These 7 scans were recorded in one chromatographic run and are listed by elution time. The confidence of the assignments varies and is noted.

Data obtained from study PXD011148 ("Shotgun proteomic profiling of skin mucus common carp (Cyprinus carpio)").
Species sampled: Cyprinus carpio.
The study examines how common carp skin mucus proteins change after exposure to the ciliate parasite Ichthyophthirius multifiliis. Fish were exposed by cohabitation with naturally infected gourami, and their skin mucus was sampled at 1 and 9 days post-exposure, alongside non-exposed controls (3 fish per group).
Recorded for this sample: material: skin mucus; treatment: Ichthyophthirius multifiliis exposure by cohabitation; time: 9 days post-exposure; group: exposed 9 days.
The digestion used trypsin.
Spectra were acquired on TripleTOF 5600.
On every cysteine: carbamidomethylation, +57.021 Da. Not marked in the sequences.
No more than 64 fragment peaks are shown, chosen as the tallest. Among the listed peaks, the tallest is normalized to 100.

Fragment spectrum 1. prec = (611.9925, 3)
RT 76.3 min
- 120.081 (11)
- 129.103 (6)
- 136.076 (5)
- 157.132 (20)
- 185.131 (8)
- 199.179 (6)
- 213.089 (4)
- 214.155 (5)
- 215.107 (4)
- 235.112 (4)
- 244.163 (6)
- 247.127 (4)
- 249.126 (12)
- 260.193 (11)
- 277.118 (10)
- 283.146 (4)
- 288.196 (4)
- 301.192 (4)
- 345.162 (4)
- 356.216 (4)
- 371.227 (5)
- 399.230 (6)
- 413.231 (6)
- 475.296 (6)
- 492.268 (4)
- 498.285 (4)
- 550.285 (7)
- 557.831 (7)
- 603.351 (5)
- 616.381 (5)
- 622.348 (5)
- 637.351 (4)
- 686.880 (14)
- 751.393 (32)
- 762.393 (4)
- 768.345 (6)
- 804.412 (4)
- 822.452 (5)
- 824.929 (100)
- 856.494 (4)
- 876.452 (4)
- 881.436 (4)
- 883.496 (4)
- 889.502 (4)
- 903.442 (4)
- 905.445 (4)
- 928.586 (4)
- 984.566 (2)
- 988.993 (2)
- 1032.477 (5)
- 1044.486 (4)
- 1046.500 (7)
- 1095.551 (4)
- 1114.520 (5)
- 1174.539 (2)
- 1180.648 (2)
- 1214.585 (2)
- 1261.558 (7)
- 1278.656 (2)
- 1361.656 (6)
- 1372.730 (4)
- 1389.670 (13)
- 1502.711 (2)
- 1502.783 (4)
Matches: {"AIFEEELRELQSQIK selected as M+1": 0.90}
Identified fragments:
- 120.081 (11) "immonium F"
- 129.103 (6) "y1-H2O"
- 136.076 (5) "?"
- 157.132 (20) "a2"
- 185.131 (8) "b2"
- 199.179 (6) "?"
- 213.089 (4) "?"
- 214.155 (5) "?"
- 215.107 (4) "?"
- 235.112 (4) "?"
- 244.163 (6) "?"
- 247.127 (4) "?"
- 249.126 (12) "?"
- 260.193 (11) "y2"
- 277.118 (10) "int. FE"
- 283.146 (4) "?"
- 288.196 (4) "?"
- 301.192 (4) "?"
- 345.162 (4) "?"
- 356.216 (4) "?"
- 371.227 (5) "y3-NH3"
- 399.230 (6) "?"
- 413.231 (6) "?"
- 475.296 (6) "y4"
- 492.268 (4) "?"
- 498.285 (4) "?"
- 550.285 (7) "b9-H2O++"
- 557.831 (7) "y9++"
- 603.351 (5) "y5"
- 616.381 (5) "?"
- 622.348 (5) "y10++"
- 637.351 (4) "?"
- 686.880 (14) "y11++"
- 751.393 (32) "y12++"
- 762.393 (4) "?"
- 768.345 (6) "?"
- 804.412 (4) "?"
- 822.452 (5) "?"
- 824.929 (100) "y13++"
- 856.494 (4) "?"
- 876.452 (4) "?"
- 881.436 (4) "?"
- 883.496 (4) "?"
- 889.502 (4) "?"
- 903.442 (4) "?"
- 905.445 (4) "?"
- 928.586 (4) "?"
- 984.566 (2) "y8-NH3"
- 988.993 (2) "?"
- 1032.477 (5) "?"
- 1044.486 (4) "?"
- 1046.500 (7) "?"
- 1095.551 (4) "?"
- 1114.520 (5) "?"
- 1174.539 (2) "?"
- 1180.648 (2) "?"
- 1214.585 (2) "?"
- 1261.558 (7) "?"
- 1278.656 (2) "?"
- 1361.656 (6) "?"
- 1372.730 (4) "y11"
- 1389.670 (13) "?"
- 1502.711 (2) "?"
- 1502.783 (4) "?"

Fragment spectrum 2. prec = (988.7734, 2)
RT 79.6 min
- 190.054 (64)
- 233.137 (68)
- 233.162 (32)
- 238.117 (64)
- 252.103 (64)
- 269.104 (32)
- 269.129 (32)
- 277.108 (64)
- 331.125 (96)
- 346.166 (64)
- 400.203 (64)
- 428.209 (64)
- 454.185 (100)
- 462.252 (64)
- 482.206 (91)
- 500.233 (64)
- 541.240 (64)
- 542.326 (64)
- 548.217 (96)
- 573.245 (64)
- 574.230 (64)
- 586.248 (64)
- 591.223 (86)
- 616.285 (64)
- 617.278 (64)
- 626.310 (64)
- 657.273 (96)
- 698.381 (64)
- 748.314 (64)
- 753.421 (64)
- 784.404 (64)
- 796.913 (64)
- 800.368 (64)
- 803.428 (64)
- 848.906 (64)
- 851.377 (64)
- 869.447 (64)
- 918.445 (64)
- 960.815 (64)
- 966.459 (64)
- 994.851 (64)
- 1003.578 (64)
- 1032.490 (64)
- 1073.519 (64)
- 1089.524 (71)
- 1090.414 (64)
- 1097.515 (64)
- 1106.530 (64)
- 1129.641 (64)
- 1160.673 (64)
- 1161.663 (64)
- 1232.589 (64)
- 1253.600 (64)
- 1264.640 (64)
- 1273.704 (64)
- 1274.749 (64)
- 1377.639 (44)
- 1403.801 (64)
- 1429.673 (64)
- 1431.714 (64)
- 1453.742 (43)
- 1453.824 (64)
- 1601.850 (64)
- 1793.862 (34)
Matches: unidentified

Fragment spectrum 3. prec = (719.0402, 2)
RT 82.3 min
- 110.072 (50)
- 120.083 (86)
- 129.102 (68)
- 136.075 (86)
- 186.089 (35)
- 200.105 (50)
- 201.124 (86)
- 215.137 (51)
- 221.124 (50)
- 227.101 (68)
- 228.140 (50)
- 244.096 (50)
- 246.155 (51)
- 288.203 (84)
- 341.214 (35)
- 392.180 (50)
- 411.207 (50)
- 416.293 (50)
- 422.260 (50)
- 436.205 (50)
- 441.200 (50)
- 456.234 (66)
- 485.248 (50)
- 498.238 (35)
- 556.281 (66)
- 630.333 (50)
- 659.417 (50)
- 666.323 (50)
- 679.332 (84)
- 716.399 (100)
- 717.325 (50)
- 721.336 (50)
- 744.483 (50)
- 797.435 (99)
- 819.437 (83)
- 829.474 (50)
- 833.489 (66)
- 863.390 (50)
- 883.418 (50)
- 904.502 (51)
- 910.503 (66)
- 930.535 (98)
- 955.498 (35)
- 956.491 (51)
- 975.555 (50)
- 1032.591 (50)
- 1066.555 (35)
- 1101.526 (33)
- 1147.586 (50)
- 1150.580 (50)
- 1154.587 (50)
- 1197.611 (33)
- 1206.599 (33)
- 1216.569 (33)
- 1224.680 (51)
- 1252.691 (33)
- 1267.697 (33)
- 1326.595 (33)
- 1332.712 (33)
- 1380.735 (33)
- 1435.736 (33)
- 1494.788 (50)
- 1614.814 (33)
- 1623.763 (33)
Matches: not identified

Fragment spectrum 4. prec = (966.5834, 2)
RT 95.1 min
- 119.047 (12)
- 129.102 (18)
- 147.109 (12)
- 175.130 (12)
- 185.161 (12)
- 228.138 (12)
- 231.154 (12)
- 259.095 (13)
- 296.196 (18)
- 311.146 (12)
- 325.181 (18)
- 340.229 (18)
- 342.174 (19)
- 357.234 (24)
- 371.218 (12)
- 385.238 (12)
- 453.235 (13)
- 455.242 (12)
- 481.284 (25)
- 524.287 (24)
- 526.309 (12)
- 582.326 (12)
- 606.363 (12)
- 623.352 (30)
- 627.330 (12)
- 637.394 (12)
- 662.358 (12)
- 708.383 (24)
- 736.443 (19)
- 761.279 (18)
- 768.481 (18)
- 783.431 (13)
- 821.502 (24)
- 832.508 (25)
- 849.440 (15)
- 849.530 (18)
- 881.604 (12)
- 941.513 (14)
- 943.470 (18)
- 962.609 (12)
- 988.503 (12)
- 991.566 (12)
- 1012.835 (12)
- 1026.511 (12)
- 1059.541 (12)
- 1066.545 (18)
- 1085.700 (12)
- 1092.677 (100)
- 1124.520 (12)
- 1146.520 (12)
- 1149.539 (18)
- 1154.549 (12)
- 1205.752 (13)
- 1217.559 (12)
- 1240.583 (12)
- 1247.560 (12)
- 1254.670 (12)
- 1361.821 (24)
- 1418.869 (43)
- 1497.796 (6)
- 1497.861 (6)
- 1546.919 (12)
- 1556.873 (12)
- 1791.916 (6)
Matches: not identified

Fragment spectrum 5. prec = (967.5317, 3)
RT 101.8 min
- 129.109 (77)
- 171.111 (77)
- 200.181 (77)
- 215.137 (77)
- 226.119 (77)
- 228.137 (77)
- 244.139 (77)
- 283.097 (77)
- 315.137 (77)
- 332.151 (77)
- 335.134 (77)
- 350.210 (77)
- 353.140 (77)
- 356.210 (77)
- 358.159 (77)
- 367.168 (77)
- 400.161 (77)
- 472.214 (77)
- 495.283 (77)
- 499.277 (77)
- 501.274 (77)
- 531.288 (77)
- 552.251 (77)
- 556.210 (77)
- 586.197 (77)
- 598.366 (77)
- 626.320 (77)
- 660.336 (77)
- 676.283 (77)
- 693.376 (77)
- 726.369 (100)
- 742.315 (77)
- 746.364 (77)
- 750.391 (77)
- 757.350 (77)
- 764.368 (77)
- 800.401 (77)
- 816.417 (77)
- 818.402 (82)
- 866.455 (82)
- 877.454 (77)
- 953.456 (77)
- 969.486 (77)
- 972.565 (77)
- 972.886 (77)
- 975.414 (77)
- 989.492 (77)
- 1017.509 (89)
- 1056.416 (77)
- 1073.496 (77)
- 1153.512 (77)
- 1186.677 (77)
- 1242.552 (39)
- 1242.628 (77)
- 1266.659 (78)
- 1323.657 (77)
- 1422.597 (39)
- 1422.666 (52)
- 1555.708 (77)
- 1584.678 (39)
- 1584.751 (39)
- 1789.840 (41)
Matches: not identified

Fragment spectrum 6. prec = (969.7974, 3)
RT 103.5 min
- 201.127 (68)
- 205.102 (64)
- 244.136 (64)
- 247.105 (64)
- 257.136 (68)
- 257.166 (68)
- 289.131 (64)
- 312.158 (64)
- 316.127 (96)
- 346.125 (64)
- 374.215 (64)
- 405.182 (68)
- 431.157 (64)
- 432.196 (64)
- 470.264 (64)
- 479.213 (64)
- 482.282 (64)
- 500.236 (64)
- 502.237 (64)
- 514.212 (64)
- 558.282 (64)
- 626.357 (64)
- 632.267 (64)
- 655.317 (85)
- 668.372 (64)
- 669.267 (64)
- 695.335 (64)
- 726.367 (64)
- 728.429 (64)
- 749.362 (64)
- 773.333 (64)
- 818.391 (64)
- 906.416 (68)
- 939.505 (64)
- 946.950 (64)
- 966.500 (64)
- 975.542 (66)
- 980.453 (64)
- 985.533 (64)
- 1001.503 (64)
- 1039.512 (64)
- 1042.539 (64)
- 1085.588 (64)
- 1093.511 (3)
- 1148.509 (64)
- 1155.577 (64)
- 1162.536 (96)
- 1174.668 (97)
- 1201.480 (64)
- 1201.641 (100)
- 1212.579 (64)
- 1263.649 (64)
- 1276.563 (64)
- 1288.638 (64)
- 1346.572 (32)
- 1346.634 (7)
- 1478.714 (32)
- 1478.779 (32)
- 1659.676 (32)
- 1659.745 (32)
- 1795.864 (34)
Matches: no confident match

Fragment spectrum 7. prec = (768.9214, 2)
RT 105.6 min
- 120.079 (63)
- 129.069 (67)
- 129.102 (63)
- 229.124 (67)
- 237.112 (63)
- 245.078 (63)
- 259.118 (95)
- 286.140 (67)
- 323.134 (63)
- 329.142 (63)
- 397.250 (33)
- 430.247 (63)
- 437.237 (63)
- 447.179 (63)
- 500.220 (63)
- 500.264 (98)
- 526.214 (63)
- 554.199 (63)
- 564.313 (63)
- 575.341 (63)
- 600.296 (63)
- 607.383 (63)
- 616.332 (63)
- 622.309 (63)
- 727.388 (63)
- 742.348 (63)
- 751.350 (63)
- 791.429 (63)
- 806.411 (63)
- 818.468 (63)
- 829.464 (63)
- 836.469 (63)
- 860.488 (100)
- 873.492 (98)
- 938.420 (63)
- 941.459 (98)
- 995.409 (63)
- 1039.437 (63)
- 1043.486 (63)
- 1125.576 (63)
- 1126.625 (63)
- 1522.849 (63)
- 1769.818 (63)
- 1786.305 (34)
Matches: unknown